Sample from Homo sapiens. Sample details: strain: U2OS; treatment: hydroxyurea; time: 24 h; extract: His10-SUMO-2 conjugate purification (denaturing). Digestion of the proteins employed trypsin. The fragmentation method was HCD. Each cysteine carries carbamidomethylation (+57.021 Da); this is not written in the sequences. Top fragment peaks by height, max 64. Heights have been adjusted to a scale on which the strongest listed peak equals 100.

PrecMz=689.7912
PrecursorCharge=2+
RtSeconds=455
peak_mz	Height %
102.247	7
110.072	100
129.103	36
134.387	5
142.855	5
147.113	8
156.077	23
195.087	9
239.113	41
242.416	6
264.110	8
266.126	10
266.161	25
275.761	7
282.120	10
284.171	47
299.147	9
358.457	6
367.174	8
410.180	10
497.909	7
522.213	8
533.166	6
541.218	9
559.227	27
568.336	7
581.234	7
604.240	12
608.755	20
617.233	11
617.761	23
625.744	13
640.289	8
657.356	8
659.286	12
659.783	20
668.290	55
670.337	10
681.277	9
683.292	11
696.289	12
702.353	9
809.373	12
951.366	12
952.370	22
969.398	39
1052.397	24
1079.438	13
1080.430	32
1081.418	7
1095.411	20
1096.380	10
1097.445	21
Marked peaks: immonium H at 110.072; y1-H2O+ at 129.103; y1+ at 147.113; b2-H2O+ at 264.110; int(HQ) at 266.126; y2-H2O+ at 266.161; b2+ at 282.120; y2+ at 284.171; b3+ at 410.180; y4-H2O+ at 541.218; y4+ at 559.227; y9-H2O++ at 608.755; y9++ at 617.761; prec-NH3++ at 681.277; b5+ at 683.292; y5+ at 696.289; y6+ at 809.373; y7-NH3+ at 952.370; y7+ at 969.398; y8-H2O+ at 1079.438; y8-NH3+ at 1080.430; b8+ at 1095.411; y8+ at 1097.445
Shortlist:
1. (+43.01)-THQCLHCDHK: near certain, 99%
PTMs: carbamylation on the N-terminus; Calculated mass: 1377.5666 Da; Intensity explained: 58%; Bond coverage: 8 of 9; Observed mass: 1377.568 Da; Order not fixed by the main ion series: C7-D8